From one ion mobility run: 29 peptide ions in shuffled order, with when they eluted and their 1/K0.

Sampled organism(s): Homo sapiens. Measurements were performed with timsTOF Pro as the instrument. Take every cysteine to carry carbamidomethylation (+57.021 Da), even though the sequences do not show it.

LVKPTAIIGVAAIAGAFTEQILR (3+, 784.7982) RT 107.5 min; 1/K0 = 0.987
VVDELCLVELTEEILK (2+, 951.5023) RT 108.0 min; 1/K0 = 1.157
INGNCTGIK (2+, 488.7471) RT 15.0 min; 1/K0 = 0.797
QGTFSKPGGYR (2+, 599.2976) RT 20.0 min; 1/K0 = 0.905
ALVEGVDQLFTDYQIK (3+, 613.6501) RT 87.8 min; 1/K0 = 0.875
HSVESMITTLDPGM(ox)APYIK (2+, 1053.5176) RT 68.9 min; 1/K0 = 1.228
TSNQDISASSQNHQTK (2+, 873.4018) RT 11.1 min; 1/K0 = 1.062
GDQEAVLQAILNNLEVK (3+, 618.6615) RT 103.4 min; 1/K0 = 0.905
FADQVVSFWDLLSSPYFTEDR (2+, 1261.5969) RT 110.0 min; 1/K0 = 1.324
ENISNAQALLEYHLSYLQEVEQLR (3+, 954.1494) RT 92.2 min; 1/K0 = 1.058
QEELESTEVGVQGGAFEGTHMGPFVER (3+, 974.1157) RT 66.9 min; 1/K0 = 1.176
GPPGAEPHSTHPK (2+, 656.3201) RT 1.5 min; 1/K0 = 0.958
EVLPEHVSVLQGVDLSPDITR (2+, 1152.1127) RT 76.8 min; 1/K0 = 1.287
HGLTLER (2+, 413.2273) RT 19.1 min; 1/K0 = 0.797
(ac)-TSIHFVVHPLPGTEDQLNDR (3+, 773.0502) RT 67.1 min; 1/K0 = 0.949
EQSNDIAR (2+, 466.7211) RT 3.9 min; 1/K0 = 0.822
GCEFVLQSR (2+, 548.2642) RT 39.4 min; 1/K0 = 0.895
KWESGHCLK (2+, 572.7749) RT 7.4 min; 1/K0 = 0.884
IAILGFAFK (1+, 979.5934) RT 84.6 min; 1/K0 = 1.009
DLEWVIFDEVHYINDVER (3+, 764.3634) RT 102.4 min; 1/K0 = 0.918
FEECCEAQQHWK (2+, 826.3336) RT 29.5 min; 1/K0 = 1.092
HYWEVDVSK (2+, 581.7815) RT 37.5 min; 1/K0 = 0.915
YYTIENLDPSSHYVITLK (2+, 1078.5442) RT 72.9 min; 1/K0 = 1.269
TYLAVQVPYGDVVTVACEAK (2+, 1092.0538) RT 81.0 min; 1/K0 = 1.283
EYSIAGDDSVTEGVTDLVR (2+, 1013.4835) RT 74.4 min; 1/K0 = 1.179
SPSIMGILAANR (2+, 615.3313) RT 68.6 min; 1/K0 = 0.920
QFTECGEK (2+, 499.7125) RT 15.2 min; 1/K0 = 0.841
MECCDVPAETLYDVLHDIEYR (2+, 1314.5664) RT 100.9 min; 1/K0 = 1.349
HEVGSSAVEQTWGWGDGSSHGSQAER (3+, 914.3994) RT 42.2 min; 1/K0 = 1.001